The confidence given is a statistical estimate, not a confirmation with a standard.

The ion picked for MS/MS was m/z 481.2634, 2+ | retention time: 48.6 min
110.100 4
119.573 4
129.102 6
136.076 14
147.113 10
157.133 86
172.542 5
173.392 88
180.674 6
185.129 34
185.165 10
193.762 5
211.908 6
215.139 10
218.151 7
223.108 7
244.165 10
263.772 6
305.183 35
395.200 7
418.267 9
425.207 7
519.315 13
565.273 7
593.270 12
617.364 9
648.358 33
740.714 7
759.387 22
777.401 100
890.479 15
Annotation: y1 = 147.113, y2 = 218.151, y3 = 305.183, y4 = 418.267, y5 = 519.315, y6 = 648.358, y7 = 777.401, y8 = 890.479, b2 = 185.129, y1-18 = 129.102, y7-18 = 759.387, b4-18 = 425.207, a2 = 157.133, int(TI) = 215.139
Candidate sequences:
1) ALEETISAK (0.99)
Formula: C41H72N10O16; Calculated monoisotopic mass: 960.5128 Da; Precursor mass error: -0.5 ppm; Explained intensity: 65%; Protein match: Isocitrate dehydrogenase [NADP] (icd2, A0A0D8FUQ2); Location: 361-369; Species: Ferrimicrobium acidiphilum; Order not shown by the fragments: none

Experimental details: The sample analysed here came from Ferrimicrobium acidiphilum DSM 19497. The sample: run type: fraction series; strain: DSM 19497; material: cells; fraction: basic reverse phase fraction 01. Digestion protease: trypsin. MS/MS on Orbitrap Fusion, fragmentation by HCD.